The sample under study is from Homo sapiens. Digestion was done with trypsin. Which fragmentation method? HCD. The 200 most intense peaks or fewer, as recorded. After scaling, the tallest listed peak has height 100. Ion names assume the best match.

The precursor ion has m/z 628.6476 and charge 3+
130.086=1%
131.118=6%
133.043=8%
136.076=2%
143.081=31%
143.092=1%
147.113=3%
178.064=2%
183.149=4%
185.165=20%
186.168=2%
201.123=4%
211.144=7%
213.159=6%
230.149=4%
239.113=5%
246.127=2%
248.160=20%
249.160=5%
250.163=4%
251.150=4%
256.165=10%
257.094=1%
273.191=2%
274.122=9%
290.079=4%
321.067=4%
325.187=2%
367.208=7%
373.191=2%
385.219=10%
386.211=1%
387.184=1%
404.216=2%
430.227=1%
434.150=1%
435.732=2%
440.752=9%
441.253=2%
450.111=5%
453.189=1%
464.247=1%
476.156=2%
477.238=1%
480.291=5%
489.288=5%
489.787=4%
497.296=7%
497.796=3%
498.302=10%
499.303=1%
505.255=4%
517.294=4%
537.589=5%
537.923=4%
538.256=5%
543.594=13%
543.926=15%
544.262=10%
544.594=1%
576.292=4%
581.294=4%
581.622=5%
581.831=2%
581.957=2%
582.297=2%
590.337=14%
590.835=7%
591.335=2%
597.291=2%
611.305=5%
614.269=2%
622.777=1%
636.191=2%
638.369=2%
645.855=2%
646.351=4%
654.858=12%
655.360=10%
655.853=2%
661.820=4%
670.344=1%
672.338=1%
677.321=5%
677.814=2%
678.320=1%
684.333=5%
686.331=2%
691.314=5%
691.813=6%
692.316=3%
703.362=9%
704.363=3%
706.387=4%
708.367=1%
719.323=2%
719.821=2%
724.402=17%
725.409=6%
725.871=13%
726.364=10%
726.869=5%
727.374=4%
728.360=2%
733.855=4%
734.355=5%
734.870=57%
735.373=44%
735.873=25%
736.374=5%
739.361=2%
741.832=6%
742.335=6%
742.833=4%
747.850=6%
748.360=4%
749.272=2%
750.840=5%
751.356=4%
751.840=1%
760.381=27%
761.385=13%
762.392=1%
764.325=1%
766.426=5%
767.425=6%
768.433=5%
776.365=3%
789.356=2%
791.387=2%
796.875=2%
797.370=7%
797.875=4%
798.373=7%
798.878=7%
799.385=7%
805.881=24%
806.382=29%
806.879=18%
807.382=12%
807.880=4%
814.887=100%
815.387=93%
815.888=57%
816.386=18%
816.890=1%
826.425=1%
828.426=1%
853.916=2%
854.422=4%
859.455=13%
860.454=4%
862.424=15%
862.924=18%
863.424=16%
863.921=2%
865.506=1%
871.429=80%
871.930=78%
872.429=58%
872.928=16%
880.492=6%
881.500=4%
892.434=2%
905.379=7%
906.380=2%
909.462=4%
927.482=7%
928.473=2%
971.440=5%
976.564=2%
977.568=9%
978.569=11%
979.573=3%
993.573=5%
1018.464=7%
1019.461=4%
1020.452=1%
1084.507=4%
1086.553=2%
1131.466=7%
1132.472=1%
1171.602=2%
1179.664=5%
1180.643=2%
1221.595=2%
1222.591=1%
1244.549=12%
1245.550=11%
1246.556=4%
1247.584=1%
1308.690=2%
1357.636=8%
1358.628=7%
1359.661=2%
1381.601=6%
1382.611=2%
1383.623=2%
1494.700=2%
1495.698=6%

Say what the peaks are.
y1-NH3 (130.086) | immonium C(cam) (133.043) | b1 (143.081) | y1 (147.113) | y2-H2O (230.149) | int. HT (239.113) | int. LC(cam)-CO (246.127) | y2 (248.160) | int. LH (251.150) | b2 (256.165) | int. LC(cam) (274.122) | int. C(cam)E (290.079) | int. C(cam)C(cam) (321.067) | y3-H2O (367.208) | y3 (385.219) | int. LC(cam)C(cam) (434.150) | y7 2+ (440.752) | y7 2+ isotope (441.253) | int. C(cam)C(cam)E (450.111) | int. C(cam)EW (476.156) | y4-H2O (480.291) | y8 2+ (497.296) | y8 2+ isotope (497.796) | y4 (498.302) | y4 isotope (499.303) | y12 3+ (543.594) | y12 3+ isotope (543.926) | y12 3+ 2nd isotope (544.262) | y12 3+ 3rd isotope (544.594) | y9 2+ (590.337) | y9 2+ isotope (590.835) | y9 2+ 2nd isotope (591.335) | int. C(cam)C(cam)EW (636.191) | y10-H2O 2+ (645.855) | y10 2+ (654.858) | y10 2+ isotope (655.360) | y6-H2O (706.387) | y6 (724.402) | y6 isotope (725.409) | y11-H2O 2+ (725.871) | y11-NH3 2+ (726.364) | y11-NH3 2+ isotope (726.869) | y11-NH3 2+ 2nd isotope (727.374) | y11 2+ (734.870) | y11 2+ isotope (735.373) | y11 2+ 2nd isotope (735.873) | y11 2+ 3rd isotope (736.374) | y12-H2O 2+ (805.881) | y12-NH3 2+ (806.382) | y12-NH3 2+ isotope (806.879) | y12-NH3 2+ 2nd isotope (807.382) | y12-NH3 2+ 3rd isotope (807.880) | y12 2+ (814.887) | y12 2+ isotope (815.387) | y12 2+ 2nd isotope (815.888) | y12 2+ 3rd isotope (816.386) | y13-H2O 2+ (862.424) | y13-NH3 2+ (862.924) | y13-NH3 2+ isotope (863.424) | y13-NH3 2+ 2nd isotope (863.921) | y13 2+ (871.429) | y13 2+ isotope (871.930) | y13 2+ 2nd isotope (872.429) | y13 2+ 3rd isotope (872.928) | y7 (880.492) | y7 isotope (881.500) | y8-NH3 (976.564) | y8 (993.573) | y9 (1179.664) | y10 (1308.690)

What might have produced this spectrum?
(carb)-VLC(cam)C(cam)EWLRPELHTK (strong, 95%)